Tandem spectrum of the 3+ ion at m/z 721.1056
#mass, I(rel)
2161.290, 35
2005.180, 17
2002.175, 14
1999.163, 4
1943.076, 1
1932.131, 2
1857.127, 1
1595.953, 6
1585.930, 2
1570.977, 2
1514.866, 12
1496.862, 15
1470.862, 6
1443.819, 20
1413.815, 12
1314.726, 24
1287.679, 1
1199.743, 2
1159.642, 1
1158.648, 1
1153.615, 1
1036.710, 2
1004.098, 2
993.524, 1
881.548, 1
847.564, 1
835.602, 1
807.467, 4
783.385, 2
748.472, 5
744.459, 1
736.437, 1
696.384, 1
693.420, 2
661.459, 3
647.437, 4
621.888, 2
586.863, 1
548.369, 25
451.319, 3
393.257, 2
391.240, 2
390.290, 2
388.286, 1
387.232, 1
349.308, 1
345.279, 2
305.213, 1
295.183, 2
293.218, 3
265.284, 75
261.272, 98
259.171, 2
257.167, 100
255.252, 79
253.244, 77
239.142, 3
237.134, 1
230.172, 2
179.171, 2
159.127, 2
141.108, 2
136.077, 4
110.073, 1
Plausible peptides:
* [TMTpro]-IK[TMTpro]GEYDVTVPK[TMTpro] - high
Mods: a TMTpro tag on the N-terminus, a TMTpro tag on K2 and a TMTpro tag on K11
Elemental formula: C81[13C]21H168N16[15N]6O27
Matched intensity: 17%
Bonds covered: 5 of 10
Cleavage: one end was not made by the enzyme
Stretches of unproven order: I1-D6
Fragment assignments: 136.08 immonium Y, 305.21 cleaved tag, 451.32 y1, 548.37 y2, 647.44 y3, 807.47 b9²⁺, 847.56 y5, 1413.82 b7, 1496.86 b8-H2O, 1514.87 b8, 2161.29 precursor

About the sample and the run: Sample organism: Cricetulus griseus. The sample: run type: fraction series; strain: CHO-K1 GS; material: cells; extract: tryptic peptides, high pH reversed-phase fraction; fraction: fraction 3. enzyme=trypsin. Data were collected on timsTOF Pro.